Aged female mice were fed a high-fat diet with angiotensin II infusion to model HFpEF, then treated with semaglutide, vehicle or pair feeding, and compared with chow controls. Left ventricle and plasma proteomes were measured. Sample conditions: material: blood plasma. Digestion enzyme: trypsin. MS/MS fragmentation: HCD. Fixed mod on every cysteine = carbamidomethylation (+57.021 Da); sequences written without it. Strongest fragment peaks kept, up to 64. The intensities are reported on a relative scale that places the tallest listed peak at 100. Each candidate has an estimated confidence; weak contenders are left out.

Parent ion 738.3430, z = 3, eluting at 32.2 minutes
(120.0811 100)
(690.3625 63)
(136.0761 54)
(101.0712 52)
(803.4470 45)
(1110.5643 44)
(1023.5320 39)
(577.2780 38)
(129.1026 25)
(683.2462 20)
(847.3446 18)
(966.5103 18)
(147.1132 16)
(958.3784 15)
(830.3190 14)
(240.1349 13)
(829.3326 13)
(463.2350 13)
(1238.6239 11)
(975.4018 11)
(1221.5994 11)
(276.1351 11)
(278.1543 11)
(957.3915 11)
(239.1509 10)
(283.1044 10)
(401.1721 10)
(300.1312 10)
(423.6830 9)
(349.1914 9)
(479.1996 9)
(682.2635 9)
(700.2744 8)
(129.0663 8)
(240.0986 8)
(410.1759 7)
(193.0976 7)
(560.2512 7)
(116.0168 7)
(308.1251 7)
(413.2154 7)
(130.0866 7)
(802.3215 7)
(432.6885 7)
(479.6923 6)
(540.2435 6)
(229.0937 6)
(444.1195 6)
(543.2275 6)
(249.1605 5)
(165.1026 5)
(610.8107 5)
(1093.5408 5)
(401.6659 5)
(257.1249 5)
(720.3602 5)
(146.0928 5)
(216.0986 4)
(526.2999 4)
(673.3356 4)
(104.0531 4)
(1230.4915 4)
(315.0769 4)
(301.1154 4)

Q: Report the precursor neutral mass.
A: 2212.007 Da [(m/z − 1.00728) × 3].

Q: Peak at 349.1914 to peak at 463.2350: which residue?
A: The separation is 114.0436, consistent with asparagine (N) at residue mass 114.0429.

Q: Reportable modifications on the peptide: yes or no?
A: Yes, list cyclisation to pyroglutamate on the N-terminus.

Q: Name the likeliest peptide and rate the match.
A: {"(-17.03)-QKENGCFQQSGYLLNNAMK": "99%"}

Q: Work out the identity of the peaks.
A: 101.0712 -> immonium Q, 104.0531 -> immonium M, 120.0811 -> immonium F, 129.1026 -> y1-H2O, 130.0866 -> y1-NH3, 136.0761 -> immonium Y, 147.1132 -> y1, 216.0986 -> int QS, 229.0937 -> int NN, 240.1349 -> b2, 257.1249 -> int QQ, 276.1351 -> int FQ, 278.1543 -> y2, 283.1044 -> int ENG-H2O, 300.1312 -> int NNA, 301.1154 -> int ENG, 308.1251 -> int SGY, 349.1914 -> y3, 413.2154 -> int LNNA, 463.2350 -> y4, 479.1996 -> b8-H2O^2, 479.6923 -> b8-NH3^2, 540.2435 -> b5, 543.2275 -> b9-H2O^2, 560.2512 -> y5-NH3, 577.2780 -> y5, 610.8107 -> y11-H2O^2, 673.3356 -> y6-NH3, 682.2635 -> b6-H2O, 683.2462 -> b6-NH3, 690.3625 -> y6, 700.2744 -> b6, 803.4470 -> y7, 829.3326 -> b7-H2O, 830.3190 -> b7-NH3, 847.3446 -> b7, 957.3915 -> b8-H2O, 958.3784 -> b8-NH3, 966.5103 -> y8, 975.4018 -> b8, 1023.5320 -> y9, 1093.5408 -> y10-NH3, 1110.5643 -> y10, 1221.5994 -> y11-NH3, 1230.4915 -> b11-NH3, 1238.6239 -> y11

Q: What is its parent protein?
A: Pregnancy zone protein (Pzp, Q61838), residues 1087 to 1105.

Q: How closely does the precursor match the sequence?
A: +1.4 ppm, based on a calculated m/z of 738.3420.

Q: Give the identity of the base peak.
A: The signal at m/z 120.0811 corresponds to immonium F, namely the immonium ion of phenylalanine.